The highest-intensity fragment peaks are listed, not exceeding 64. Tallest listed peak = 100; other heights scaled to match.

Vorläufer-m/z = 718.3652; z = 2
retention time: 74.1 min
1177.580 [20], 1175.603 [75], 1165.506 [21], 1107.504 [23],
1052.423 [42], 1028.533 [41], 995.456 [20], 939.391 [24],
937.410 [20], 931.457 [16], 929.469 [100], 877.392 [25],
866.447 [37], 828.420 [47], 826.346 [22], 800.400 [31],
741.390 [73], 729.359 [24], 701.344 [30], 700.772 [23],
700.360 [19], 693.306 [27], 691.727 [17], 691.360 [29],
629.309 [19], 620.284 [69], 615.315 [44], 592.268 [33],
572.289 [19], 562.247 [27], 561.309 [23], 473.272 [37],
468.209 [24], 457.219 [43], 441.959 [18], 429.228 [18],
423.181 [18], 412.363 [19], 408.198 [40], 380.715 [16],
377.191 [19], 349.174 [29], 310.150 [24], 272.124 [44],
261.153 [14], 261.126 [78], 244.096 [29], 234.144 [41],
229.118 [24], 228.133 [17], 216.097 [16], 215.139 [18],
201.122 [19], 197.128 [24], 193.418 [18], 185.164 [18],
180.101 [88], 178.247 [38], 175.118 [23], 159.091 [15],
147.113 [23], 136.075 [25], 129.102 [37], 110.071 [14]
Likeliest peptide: LM[+15.9949]FVTSPGNPTGAK
Conf.: very high, 99%
Next best: none
Modified residues: oxidation on M2 | Calculated monoisotopic mass: 1434.7177 Da | Share of listed intensity explained: 30% | Cleavages seen: 7 of 13 | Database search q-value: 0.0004 | Order not shown by the fragments: L1-M2, P7-N9, P10-A13
Peak identities: 147.113 [y1], 473.272 [y5], 741.390 [y8], 828.420 [y9], 929.469 [y10], 1028.533 [y11], 1175.603 [y12], 261.126 [b2], 408.198 [b3], 129.102 [y1-H2O], 201.122 [y2-NH3], 197.128 [b2-CH4SO]

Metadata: Digestion was done with trypsin. Precursor fragmentation: HCD.